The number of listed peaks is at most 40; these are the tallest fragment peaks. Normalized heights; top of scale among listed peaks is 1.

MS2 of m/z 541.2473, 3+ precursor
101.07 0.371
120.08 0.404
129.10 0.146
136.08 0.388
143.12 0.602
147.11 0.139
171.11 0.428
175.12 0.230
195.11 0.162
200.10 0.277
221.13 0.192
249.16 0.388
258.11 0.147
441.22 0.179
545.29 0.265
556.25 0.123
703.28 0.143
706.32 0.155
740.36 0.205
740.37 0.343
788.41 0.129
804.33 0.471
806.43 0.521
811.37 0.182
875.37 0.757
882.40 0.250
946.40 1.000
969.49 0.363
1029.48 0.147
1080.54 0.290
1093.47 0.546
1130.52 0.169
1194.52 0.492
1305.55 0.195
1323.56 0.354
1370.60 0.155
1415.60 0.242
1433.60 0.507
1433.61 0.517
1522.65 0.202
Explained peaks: 175.12 (y1 +R); 441.22 (y3 +HE); 556.25 (y4 +D); 703.28 (y5 +M(+15.99)); 804.33 (y6 +T); 875.37 (y7 +A); 946.40 (y8 +A); 1093.47 (y9 +F); 1194.52 (y10 +T); 1323.56 (y11 +E); 1522.65 (y13 +AQ); 171.11 (b2 +VA); 882.40 (y8-CH4SO); 1029.48 (y9-CH4SO); 1130.52 (y10-CH4SO); 1305.55 (y11-H2O); 1433.61 (y12-H2O); 143.12 (a2); 811.37 (parent^2); 200.10 (AQ internal); 258.11 (QE internal); 101.07 (immonium Q); 120.08 (immonium F)
Peptide candidates:
* VAQETFAATM(+15.99)DHER	99%
Elemental formula: C67H104N20O25S; Precursor error: -0.1 ppm; Explained intensity: 64%; Cleavages seen: 12 of 13

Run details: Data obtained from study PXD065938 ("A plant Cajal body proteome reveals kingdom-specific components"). Species of origin: Nicotiana benthamiana. Conditions of this sample: material: leaf nuclear fractions and isolated Cajal bodies; extract: fluorescence-activated sorted nuclei and particles, crosslink reversed; method: label-free, Orbitrap Exploris 480, top20 HCD; pooled peak list. Proteolytic enzyme: trypsin. Fragments with a clear isotope pattern were recalculated as singly charged ions.